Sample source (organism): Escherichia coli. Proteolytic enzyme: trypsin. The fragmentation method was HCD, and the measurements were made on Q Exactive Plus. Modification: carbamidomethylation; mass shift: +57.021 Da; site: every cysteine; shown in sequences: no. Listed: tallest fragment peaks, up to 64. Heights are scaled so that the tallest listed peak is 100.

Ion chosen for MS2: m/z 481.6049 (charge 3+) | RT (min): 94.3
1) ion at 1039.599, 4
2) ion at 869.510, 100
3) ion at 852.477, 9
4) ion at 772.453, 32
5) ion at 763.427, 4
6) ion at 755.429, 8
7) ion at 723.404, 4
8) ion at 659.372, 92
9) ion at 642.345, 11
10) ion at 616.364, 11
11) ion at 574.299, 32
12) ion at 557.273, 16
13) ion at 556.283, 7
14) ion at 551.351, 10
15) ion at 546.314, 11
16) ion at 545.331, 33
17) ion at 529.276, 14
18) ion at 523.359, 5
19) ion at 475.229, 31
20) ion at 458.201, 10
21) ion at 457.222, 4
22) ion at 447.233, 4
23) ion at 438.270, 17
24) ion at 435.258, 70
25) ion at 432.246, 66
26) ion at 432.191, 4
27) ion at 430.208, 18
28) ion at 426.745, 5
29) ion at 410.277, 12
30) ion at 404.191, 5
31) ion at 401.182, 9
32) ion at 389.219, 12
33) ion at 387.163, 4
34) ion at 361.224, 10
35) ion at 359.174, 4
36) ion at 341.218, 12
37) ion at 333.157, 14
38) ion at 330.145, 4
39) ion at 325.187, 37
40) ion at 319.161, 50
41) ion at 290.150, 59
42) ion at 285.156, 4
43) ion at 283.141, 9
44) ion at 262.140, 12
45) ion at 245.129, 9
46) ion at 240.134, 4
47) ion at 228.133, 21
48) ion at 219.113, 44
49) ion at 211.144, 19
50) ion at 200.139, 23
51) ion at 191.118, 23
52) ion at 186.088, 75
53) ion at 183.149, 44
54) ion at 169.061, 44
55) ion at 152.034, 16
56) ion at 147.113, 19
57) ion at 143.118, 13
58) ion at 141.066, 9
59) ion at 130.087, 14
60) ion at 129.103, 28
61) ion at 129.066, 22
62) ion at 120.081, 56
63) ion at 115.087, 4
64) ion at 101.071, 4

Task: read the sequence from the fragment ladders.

From precursor m/z 481.6049 and charge 3+, the neutral mass comes to 1441.793 Da.

Reading from the C-terminal end, the y series starts at water plus a proton (19.018):
y1 147.113: +128.095 = K
y2 262.140: +115.027 = D
y3 319.161: +57.021 = G
y4 432.246: +113.085 = L/I
y5 545.331: +113.085 = L/I
y6 659.372: +114.041 = N
y7 772.453: +113.081 = L/I
y8 869.510: +97.057 = P
Intact peptide (MH+) less the final y ion: 573.29 = a gap that this step does not resolve

The b series is read from the N-terminus and starts from a proton (1.007):
b2 186.088: +185.081 = possibly A + N, or G + Q (order not shown)
b3 333.157: +147.069 = F
b4 404.191: +71.034 = A
b5 475.229: +71.038 = A
b6 574.299: +99.070 = V

Result: [185.081]FAAVPLNLLGDK, incomplete where a mass is shown. Leu and Ile weigh the same, so both are written L.

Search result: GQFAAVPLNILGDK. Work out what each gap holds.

185.081 Da is GQ, whose residues add up to 185.080.
Its calculated mass is 1441.793 Da, and the precursor gives 1441.793.

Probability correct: 99%
Peak assignments: imm(Q) 101.07 | imm(F) 120.08 | y1-H2O 129.10 | y1-NH3 130.09 | y1 147.11 | b2-NH3 169.06 | internal PL-CO 183.15 | b2 186.09 | internal FA-CO 191.12 | internal LN-CO 200.14 | internal PL 211.14 | internal FA 219.11 | internal LN 228.13 | y2 262.14 | internal FAA 290.15 | y3 319.16 | internal PLN 325.19 | b3 333.16 | internal LNI 341.22 | b4-NH3 387.16 | internal FAAV 389.22 | b4 404.19 | y8-NH3²⁺ 426.75 | y4 432.25 | y8²⁺ 435.26 | internal PLNI 438.27 | a5 447.23 | b5-H2O 457.22 | b5-NH3 458.20 | b5 475.23 | y5 545.33 | b6-H2O 556.28 | b6-NH3 557.27 | b6 574.30 | y6-NH3 642.35 | y6 659.37 | y7-NH3 755.43 | y7 772.45 | y8-NH3 852.48 | y8 869.51